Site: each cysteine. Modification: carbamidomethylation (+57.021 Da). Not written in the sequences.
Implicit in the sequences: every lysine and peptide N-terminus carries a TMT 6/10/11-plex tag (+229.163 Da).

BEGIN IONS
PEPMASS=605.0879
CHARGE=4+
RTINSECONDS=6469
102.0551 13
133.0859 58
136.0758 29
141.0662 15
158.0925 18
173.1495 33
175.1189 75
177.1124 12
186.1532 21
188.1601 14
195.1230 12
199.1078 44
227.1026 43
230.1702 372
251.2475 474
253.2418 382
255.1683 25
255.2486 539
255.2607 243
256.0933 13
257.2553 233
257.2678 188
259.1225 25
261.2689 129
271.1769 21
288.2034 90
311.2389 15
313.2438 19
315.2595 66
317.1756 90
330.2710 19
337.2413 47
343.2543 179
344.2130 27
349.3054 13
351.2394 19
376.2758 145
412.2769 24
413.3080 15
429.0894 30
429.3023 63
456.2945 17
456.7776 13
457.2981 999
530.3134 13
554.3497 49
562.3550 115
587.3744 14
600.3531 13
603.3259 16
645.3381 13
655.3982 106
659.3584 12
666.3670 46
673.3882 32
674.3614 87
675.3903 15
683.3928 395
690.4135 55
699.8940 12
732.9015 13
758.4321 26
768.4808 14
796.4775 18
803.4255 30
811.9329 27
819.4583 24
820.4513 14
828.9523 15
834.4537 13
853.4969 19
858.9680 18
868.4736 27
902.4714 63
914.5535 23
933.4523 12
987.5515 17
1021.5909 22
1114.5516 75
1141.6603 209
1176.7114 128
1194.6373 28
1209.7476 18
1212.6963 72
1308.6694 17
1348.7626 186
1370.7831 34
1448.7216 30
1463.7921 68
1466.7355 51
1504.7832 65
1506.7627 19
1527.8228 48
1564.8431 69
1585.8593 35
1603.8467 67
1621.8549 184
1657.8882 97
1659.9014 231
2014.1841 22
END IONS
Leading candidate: LNPEIGTDGDKEQWK (very strong, 99%)
Elemental formula: C99[13C]12H176N23[15N]3O33
Theoretical neutral mass: 2416.3207 Da
Bonds covered: 13 of 14
Protein: L-lactate dehydrogenase (A0A3Q2GQM8)
Position in protein: 215-229
Protein's organism: Cyprinodon variegatus
Precursor neutral mass: 2416.322 Da
Residues whose order the peaks leave open: G9-D10
Peak assignments:
457.2981 b2
683.3928 b4
230.1702 intact tag
1348.7626 y7
1621.8549 y10
343.2543 b1
376.2758 y1
1176.7114 y5
562.3550 y2
655.3982 a4
1564.8431 y9
1463.7921 y8
1603.8467 y10-H2O
315.2595 a1
429.3023 a2
690.4135 y3
554.3497 b3
666.3670 b4-NH3
673.3882 y3-NH3
819.4583 y4
853.4969 b6
858.9680 y11-H2O²⁺
796.4775 b5
768.4808 a5
645.3381 DGDK internal
530.3134 GDK internal
102.0551 imm(E)
659.3584 GDKE internal

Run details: The specimen is from Cyprinodon variegatus. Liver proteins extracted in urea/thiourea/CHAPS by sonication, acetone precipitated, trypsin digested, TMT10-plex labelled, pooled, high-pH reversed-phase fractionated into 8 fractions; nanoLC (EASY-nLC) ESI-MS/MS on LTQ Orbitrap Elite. Conditions of this sample: run type: fraction series; material: liver; sex: male; TMT mix: 5 ethinyl estradiol 100 ng/L pools and 5 solvent control (DMSO) pools; time: 7 days exposure. Cleaved with trypsin. Run on LTQ Orbitrap Elite.